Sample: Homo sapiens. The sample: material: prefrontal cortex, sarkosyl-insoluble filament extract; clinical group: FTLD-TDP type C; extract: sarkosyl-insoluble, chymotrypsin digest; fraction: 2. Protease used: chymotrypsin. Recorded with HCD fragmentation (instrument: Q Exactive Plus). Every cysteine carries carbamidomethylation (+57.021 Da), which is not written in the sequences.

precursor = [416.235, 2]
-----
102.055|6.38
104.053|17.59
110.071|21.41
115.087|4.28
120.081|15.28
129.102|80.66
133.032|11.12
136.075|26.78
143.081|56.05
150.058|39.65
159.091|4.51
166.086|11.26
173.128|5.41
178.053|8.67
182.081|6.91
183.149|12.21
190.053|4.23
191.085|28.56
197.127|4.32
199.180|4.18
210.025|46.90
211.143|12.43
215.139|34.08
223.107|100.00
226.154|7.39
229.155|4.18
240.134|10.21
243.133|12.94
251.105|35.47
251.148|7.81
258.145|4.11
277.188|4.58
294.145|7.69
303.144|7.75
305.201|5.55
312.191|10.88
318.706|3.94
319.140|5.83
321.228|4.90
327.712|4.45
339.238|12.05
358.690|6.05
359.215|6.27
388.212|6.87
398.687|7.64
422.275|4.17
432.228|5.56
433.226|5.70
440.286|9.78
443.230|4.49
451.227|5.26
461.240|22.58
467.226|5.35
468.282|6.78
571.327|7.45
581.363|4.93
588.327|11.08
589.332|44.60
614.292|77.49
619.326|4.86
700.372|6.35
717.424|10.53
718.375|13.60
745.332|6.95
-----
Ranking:
* LEKPITM (confidence 0.80)
* LPKIETM (confidence 0.15)
More than one peptide fits the precursor and some of the fragments.
Neutral mass: 830.455 Da
Assignments for the leading candidate: 589.332 -> y5; 150.058 -> y1; 251.105 -> y2; 215.139 -> a2; 461.240 -> y4; 104.053 -> immonium M; 718.375 -> y6; 243.133 -> b2; 339.238 -> int(KPI); 312.191 -> int(PIT); 440.286 -> a4; 571.327 -> y5-H2O; 468.282 -> b4; 102.055 -> immonium E; 700.372 -> y6-H2O; 581.363 -> b5; 443.230 -> y4-H2O